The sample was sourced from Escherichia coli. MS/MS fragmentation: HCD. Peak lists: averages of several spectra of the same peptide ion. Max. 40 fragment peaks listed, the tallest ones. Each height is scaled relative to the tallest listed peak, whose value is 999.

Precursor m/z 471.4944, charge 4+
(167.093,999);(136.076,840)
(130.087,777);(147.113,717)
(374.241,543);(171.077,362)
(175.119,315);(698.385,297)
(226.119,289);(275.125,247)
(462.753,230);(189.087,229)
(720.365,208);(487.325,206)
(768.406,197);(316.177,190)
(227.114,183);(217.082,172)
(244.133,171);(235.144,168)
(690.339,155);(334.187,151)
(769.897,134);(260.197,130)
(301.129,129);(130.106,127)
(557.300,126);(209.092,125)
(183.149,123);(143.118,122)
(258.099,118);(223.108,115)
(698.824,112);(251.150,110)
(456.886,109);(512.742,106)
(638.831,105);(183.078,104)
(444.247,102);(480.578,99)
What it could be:
#1 TDKVYYHHTGH[Carbamidomethyl]IGGIK (unlikely)
#2 TDKVYYH[Carbamidomethyl]HTGHIGGIK (unlikely)
#3 TDKVYYHH[Carbamidomethyl]TGHIGGIK (unlikely)
The doubt is over which residue is modified.
Species: Escherichia coli
Peak assignments (first sequence): imm. Y at 136.076, y1-NH3 at 130.087, y1 at 147.113, y4 at 374.241, internal-HH at 275.125, a2 at 189.087, y12^2 at 720.365, y5 at 487.325, b2 at 217.082, internal-DK at 244.133, y13^2 at 769.897, y2 at 260.197, internal-YH at 301.129, y10^2 at 557.300, b11^2 at 698.824, y11^2 at 638.831, b4 at 444.247, y12^3 at 480.578